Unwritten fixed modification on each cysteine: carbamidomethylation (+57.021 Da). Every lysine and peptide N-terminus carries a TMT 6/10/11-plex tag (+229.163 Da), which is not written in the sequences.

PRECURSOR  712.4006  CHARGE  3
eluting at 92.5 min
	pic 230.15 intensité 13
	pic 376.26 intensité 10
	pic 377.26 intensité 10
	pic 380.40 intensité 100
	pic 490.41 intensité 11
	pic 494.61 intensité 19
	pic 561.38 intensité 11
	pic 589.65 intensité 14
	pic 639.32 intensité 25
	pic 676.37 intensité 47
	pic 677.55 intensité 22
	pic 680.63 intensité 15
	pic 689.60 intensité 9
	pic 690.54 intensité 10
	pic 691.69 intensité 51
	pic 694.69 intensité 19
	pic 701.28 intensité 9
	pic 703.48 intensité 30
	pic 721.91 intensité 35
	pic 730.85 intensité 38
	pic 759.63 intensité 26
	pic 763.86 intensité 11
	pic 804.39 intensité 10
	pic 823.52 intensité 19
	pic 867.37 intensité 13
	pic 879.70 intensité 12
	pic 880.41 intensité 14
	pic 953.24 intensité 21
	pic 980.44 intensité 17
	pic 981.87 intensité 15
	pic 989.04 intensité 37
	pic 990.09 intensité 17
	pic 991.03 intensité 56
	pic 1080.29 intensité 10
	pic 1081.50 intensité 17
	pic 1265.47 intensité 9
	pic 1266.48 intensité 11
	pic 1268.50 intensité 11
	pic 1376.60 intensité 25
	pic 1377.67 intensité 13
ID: FLADQQSEIDGLKGR
Certainty: firm
Molecular formula: C88[13C]8H157N23[15N]2O29 | Calculated monoisotopic mass: 2134.1788 Da | Mass error: +0.5 ppm | Explained intensity: 44% | Bonds covered: 8 of 14 | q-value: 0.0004 | Order not fixed by the main ion series: Q6-E8, I9-D10, G11-L12, K13-R15
Assigned peaks: 377.26 [b1]; 380.40 [y5^2]; 490.41 [b2]; 494.61 [y7^2]; 561.38 [b3]; 589.65 [y3]; 676.37 [b4]; 677.55 [b4 iso1]; 730.85 [y11^2]; 759.63 [y5]; 804.39 [b5]; 823.52 [y13^2]; 880.41 [y14^2]; 1376.60 [b10]; 1377.67 [b10 iso1]

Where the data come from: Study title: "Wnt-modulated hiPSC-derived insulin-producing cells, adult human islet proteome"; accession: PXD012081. Biological source: Homo sapiens. Sample conditions: run type: fraction series; material: hiPSC-derived pancreatic endocrine cells and adult pancreatic islets (mixed in TMT pool); extract: basic pH reversed-phase peptide fraction. Protease used: trypsin. MS/MS on Orbitrap Fusion, fragmentation by CID. Fragment m/z values are accurate only to about 0.5.